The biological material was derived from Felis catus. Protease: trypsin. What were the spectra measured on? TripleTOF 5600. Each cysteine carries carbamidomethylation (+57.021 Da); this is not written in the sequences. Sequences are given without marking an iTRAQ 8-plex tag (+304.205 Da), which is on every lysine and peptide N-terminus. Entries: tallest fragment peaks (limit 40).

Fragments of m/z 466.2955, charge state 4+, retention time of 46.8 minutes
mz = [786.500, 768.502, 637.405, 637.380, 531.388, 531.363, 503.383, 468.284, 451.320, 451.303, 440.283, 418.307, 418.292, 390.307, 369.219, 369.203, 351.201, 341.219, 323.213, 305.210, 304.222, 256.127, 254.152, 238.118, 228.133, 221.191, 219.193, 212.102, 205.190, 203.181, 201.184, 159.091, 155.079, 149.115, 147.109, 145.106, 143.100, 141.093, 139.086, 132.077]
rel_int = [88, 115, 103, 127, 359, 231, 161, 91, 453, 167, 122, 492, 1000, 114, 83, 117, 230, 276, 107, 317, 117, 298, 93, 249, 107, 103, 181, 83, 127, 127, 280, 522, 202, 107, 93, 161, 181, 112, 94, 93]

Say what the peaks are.
451.320  y1
637.405  y2
418.292  b1
531.388  b2
786.500  b5
768.502  b5-18
390.307  a1
503.383  a2
341.219  int(IVQ)
468.284  int(PGTIV)
159.091  W immonium

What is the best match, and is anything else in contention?
LLPGTIVQVWK [high]

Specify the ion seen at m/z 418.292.
You are looking at b1 at m/z 418.292, which corresponds to the first residue (L), charge 1+.